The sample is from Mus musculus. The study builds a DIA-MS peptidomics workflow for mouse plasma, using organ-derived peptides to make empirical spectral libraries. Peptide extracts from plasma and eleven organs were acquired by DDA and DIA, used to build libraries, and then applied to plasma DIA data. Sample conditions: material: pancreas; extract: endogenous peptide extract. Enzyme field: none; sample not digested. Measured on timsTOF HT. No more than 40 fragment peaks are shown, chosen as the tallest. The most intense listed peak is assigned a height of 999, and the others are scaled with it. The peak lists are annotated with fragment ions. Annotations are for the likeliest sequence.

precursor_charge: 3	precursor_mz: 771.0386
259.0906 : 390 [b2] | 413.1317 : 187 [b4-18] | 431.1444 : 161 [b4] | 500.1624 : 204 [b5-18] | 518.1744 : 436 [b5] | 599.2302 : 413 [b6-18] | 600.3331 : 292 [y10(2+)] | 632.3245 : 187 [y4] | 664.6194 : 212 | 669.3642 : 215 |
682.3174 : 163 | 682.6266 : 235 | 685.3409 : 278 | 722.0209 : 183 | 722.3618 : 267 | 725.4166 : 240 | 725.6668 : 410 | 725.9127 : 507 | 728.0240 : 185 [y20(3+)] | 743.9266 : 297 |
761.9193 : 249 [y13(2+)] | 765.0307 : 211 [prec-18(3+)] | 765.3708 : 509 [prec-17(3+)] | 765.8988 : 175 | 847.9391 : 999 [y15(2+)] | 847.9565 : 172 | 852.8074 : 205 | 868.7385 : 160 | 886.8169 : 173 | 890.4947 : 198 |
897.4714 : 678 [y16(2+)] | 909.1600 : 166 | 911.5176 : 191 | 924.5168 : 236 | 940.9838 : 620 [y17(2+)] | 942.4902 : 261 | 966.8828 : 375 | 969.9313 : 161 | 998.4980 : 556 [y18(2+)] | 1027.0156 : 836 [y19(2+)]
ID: (+42.01)-SEGDSVGDSVHGKPSVVYRFF (prob. 0.90)
PTMs: acetylation on the N-terminus | Calculated mass: 2310.0917 Da | Precursor mass error: +1.0 ppm | Bond coverage: 9 of 20 | Source protein: Protein RER1 (Rer1, Q9CQU3) | Protein positions: 2-22 | Order taken from the database: G7-D8, S9-H11, G12-V17, Y18-F21